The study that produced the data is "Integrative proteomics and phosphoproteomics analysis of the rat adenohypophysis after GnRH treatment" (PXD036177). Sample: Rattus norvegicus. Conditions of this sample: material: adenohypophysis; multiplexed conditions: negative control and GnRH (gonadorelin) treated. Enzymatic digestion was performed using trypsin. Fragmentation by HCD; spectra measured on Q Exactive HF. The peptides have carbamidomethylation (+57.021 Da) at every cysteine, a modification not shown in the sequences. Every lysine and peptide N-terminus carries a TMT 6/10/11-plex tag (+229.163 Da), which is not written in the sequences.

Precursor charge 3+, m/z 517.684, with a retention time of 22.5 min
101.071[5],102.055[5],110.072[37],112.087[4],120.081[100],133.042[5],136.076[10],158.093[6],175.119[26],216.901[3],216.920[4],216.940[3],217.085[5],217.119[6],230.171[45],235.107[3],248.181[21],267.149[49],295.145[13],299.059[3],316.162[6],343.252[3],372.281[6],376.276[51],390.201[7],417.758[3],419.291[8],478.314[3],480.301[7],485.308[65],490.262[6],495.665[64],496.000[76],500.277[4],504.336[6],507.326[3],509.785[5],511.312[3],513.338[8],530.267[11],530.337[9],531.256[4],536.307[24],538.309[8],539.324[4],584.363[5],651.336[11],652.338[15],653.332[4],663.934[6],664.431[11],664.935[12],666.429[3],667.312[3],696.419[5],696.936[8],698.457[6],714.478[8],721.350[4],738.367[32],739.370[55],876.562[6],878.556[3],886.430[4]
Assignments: 376.276 -> y1; 504.336 -> y2; 714.478 -> y4; 419.291 -> b3++; 417.758 -> y5-NH3++; 101.071 -> Q immonium; 110.072 -> H immonium; 230.171 -> intact tag
Proposed peptide: KIHPLQK
Reliability: likely, 80%
Observed mass: 1550.030 Da